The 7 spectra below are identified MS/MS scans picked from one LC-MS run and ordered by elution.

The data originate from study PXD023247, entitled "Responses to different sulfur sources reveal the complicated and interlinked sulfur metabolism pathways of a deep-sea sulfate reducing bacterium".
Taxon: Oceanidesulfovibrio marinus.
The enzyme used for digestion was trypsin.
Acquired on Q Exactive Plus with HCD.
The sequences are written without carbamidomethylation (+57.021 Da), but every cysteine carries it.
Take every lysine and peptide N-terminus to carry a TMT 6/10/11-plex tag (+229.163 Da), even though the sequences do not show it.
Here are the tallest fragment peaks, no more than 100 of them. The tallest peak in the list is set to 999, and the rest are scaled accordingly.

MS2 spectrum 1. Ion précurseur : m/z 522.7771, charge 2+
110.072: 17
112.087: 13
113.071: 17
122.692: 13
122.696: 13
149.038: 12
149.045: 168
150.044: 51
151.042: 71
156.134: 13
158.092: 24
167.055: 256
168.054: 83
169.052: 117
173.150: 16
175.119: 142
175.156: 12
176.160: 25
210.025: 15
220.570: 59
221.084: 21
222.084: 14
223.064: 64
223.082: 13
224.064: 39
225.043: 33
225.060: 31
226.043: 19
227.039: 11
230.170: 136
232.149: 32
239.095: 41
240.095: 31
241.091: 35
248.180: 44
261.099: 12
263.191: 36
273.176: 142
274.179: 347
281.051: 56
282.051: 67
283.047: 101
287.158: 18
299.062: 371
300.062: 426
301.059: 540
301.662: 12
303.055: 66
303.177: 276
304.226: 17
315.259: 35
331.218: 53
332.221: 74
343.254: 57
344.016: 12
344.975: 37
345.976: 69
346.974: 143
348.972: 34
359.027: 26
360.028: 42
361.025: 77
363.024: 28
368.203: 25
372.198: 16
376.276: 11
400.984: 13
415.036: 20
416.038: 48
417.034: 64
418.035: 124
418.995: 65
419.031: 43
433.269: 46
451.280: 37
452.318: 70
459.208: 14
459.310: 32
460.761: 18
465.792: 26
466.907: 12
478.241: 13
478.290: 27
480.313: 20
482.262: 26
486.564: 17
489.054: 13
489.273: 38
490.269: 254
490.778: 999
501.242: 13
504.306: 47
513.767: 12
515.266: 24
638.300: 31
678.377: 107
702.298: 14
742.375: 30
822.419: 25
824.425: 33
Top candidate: LHM(ox)DGAR
P(correct): 0.90
Theoretical neutral mass: 1043.5385 Da | Matched intensity: 27% | Measured neutral mass: 1043.540 Da
Marked peaks: 110.072 immonium H | 112.087 immonium R-NH3 | 158.092 y1-NH3 | 175.119 y1 | 230.170 cleaved tag | 303.177 y3 | 315.259 a1 | 343.254 b1 | 452.318 a2 | 480.313 b2 | 490.778 parent-CH4SO^2+ | 501.242 y5-CH4SO | 513.767 parent-H2O^2+ | 638.300 y6-CH4SO | 678.377 b4-CH4SO | 702.298 y6 | 742.375 b4

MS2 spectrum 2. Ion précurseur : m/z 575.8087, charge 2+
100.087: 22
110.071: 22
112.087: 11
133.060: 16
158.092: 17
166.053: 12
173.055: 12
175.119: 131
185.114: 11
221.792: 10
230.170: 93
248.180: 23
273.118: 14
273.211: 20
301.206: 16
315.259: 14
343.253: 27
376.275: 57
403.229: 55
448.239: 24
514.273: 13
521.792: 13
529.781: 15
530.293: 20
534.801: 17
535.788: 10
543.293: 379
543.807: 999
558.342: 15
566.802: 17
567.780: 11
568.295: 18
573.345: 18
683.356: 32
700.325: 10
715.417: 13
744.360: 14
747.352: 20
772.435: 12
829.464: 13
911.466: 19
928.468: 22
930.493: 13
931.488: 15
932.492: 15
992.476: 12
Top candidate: LTEAAGGM(ox)R
P(correct): 0.90
Theoretical neutral mass: 1149.6015 Da | Matched intensity: 59% | Measured neutral mass: 1149.603 Da
Marked peaks: 112.087 immonium R-NH3 | 158.092 y1-NH3 | 175.119 y1 | 230.170 cleaved tag | 315.259 a1 | 343.253 b1 | 514.273 y6-CH4SO | 543.807 parent-CH4SO^2+ | 566.802 parent-H2O^2+ | 573.345 b3 | 715.417 b5 | 744.360 y8-CH4SO | 772.435 b6 | 829.464 b7

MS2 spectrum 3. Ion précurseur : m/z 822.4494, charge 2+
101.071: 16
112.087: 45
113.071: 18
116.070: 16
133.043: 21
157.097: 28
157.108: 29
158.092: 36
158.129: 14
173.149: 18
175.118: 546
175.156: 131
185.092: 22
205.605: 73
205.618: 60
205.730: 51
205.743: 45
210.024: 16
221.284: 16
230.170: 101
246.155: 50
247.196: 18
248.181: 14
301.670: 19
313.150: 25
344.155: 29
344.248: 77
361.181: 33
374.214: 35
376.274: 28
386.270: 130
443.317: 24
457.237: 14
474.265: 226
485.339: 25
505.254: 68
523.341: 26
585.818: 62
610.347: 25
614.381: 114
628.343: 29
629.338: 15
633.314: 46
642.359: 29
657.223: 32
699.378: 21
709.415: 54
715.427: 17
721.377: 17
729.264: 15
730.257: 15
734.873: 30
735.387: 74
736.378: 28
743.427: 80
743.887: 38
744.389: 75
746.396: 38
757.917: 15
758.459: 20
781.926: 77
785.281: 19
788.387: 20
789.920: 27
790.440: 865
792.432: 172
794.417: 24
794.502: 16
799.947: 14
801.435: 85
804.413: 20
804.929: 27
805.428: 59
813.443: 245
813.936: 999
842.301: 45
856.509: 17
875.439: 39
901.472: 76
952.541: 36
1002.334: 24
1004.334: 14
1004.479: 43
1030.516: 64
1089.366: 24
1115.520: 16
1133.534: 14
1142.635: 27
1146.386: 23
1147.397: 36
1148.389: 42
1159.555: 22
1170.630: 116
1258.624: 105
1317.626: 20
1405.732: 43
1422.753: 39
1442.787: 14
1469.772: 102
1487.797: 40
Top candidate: RVEELGQEIGER
P(correct): 0.99
Theoretical neutral mass: 1642.8841 Da | Matched intensity: 50% | Measured neutral mass: 1642.884 Da
Marked peaks: 101.071 immonium Q | 112.087 immonium R-NH3 | 157.108 y1-H2O | 158.092 y1-NH3 | 175.118 y1 | 230.170 cleaved tag | 344.155 y3-NH3 | 361.181 y3 | 386.270 b1 | 457.237 y4-NH3 | 474.265 y4 | 485.339 b2 | 585.818 b8^2+ | 614.381 b3 | 642.359 b9^2+ | 715.427 a4 | 735.387 b11^2+ | 743.427 b4 | 788.387 y7 | 813.443 parent-H2O^2+ | 813.936 parent-NH3^2+ | 856.509 b5 | 901.472 y8 | 1030.516 y9 | 1142.635 a8 | 1159.555 y10 | 1170.630 b8 | 1258.624 y11 | 1469.772 b11

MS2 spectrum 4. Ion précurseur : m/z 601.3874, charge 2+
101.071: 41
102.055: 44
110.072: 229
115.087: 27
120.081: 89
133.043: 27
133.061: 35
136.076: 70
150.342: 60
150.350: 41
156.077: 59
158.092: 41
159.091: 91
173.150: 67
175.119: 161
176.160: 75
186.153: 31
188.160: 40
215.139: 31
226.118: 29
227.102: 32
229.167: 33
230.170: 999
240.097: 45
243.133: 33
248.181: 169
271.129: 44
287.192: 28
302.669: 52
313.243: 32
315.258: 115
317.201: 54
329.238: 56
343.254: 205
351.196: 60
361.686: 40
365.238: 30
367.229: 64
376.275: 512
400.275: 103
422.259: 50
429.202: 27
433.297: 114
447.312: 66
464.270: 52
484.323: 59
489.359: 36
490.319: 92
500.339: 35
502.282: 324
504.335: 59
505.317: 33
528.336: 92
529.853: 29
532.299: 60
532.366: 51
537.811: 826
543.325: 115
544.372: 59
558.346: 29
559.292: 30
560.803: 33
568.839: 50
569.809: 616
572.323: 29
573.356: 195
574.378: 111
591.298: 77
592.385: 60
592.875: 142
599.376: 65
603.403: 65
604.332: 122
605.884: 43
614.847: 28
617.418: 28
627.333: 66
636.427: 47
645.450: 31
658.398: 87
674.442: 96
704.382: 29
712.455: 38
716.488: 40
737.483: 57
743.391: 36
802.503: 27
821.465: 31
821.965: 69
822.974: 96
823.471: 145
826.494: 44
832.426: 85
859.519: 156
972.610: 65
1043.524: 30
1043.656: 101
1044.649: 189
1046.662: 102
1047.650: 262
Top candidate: LGQALNK
P(correct): 0.99
Theoretical neutral mass: 1200.7596 Da | Matched intensity: 29% | Measured neutral mass: 1200.760 Da
Marked peaks: 101.071 immonium Q | 230.170 cleaved tag | 315.258 a1 | 343.254 b1 | 376.275 y1 | 400.275 b2 | 490.319 y2 | 500.339 a3 | 528.336 b3 | 592.385 parent-H2O^2+ | 592.875 parent-NH3^2+ | 599.376 b4 | 603.403 y3 | 674.442 y4 | 712.455 b5 | 802.503 y5 | 826.494 b6 | 859.519 y6

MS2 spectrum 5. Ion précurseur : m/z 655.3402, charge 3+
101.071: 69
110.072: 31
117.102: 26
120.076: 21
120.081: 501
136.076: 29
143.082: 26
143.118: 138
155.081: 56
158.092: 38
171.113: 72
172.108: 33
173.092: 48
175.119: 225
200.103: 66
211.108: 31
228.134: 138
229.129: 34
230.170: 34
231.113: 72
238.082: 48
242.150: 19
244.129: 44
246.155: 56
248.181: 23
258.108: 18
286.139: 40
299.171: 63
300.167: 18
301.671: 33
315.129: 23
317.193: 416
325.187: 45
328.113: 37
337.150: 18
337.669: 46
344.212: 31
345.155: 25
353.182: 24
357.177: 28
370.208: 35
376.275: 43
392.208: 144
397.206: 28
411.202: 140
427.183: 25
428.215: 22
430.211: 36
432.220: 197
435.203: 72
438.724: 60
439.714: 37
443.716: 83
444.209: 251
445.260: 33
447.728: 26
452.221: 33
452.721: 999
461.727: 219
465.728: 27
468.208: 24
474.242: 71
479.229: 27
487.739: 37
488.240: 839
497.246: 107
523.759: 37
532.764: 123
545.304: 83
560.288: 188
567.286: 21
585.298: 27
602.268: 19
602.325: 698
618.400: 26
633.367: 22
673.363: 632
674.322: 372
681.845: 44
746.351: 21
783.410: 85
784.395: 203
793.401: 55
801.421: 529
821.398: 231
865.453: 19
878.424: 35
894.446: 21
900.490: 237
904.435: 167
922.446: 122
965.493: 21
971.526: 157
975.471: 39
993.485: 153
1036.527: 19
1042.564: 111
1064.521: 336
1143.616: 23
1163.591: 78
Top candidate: NTDNFTAAVQAGIDAAR
P(correct): 0.99
Theoretical neutral mass: 1962.9962 Da | Matched intensity: 60% | Measured neutral mass: 1962.999 Da
Marked peaks: 101.071 immonium Q | 120.081 immonium F | 143.082 int(AA) | 143.118 int(AV-CO) | 155.081 int(TA-H2O) | 158.092 y1-NH3 | 171.113 int(AV) | 172.108 int(QA-CO) | 173.092 int(TA) | 175.119 y1 | 200.103 int(QA) | 228.134 int(VQ) | 229.129 y2-NH3 | 230.170 cleaved tag | 242.150 int(AAV) | 244.129 int(TAA) | 246.155 y2 | 258.108 int(DAA) | 286.139 int(GID) | 299.171 int(AVQ) | 300.167 y3-NH3 | 317.193 y3 | 344.212 b1 | 357.177 int(AGID) | 370.208 int(AAVQ) | 392.208 y8-H2O^2+ | 432.220 y4 | 445.260 b2 | 545.304 y5 | 560.288 b3 | 585.298 y6-NH3 | 602.325 y6 | 673.363 y7 | 783.410 y8-H2O | 784.395 y8-NH3 | 793.401 a5 | 801.421 y8 | 821.398 b5 | 894.446 a6 | 900.490 y9 | 904.435 b6-H2O | 922.446 b6 | 965.493 a7 | 971.526 y10 | 975.471 b7-H2O | 993.485 b7 | 1036.527 a8 | 1042.564 y11 | 1064.521 b8 | 1143.616 y12 | 1163.591 b9

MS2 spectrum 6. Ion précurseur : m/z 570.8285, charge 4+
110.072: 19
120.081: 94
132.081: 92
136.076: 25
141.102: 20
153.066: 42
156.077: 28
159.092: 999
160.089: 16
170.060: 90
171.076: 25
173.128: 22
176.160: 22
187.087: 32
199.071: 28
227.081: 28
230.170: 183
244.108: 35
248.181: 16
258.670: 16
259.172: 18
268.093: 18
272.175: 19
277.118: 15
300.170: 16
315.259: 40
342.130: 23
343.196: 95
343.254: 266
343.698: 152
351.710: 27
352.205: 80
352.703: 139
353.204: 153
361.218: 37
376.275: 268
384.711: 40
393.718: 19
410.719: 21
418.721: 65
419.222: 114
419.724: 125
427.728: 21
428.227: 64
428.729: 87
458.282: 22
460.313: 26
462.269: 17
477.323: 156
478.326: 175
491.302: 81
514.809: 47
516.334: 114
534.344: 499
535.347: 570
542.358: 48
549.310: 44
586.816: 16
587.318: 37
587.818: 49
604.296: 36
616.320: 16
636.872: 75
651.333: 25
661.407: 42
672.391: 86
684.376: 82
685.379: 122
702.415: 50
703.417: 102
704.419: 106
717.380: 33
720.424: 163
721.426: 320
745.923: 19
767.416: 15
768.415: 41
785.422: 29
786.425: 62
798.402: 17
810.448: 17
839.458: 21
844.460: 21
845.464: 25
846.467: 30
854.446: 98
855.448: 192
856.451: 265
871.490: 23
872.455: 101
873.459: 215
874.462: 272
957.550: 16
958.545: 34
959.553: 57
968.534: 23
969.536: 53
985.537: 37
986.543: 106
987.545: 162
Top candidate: SGKPAELMAFEGIDK
P(correct): 0.90
Theoretical neutral mass: 2279.2804 Da | Matched intensity: 10% | Measured neutral mass: 2279.285 Da
Marked peaks: 120.081 immonium F | 230.170 cleaved tag | 376.275 y1 | 491.302 y2 | 514.809 b6^2+ | 636.872 b8^2+ | 661.407 y4 | 672.391 b9^2+ | 745.923 b10^2+ | 810.448 b11^2+

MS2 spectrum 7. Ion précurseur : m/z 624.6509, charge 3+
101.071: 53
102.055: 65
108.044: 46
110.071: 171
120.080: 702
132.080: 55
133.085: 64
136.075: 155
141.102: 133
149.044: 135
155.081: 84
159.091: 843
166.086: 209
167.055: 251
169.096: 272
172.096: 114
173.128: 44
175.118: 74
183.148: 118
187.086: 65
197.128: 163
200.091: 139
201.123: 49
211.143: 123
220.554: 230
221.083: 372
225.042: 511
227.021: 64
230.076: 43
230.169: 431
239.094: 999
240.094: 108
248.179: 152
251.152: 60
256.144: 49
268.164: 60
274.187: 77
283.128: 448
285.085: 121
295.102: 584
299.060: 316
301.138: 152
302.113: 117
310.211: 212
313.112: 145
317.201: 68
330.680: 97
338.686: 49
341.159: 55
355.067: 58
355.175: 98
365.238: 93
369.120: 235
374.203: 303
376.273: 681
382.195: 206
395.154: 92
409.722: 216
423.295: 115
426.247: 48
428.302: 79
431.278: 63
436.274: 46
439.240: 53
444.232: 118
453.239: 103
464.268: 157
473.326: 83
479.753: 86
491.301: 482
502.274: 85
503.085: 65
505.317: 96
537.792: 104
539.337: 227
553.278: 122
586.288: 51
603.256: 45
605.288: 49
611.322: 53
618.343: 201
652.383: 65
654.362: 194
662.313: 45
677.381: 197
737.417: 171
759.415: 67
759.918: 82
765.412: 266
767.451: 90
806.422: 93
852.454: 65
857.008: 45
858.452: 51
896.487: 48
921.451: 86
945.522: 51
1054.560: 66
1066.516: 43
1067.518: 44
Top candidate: SFPGFWDEWDK
P(correct): 0.99
Theoretical neutral mass: 1870.9296 Da | Matched intensity: 30% | Measured neutral mass: 1870.931 Da
Marked peaks: 102.055 immonium E | 120.080 immonium F | 159.091 immonium W | 230.169 cleaved tag | 317.201 b1 | 330.680 y3-NH3^2+ | 376.273 y1 | 436.274 a2 | 464.268 b2 | 491.301 y2 | 603.256 int(PGFWD) | 618.343 b4 | 677.381 y3 | 737.417 a5 | 765.412 b5 | 806.422 y4 | 921.451 y5 | 1066.516 b7 | 1067.518 b7 iso1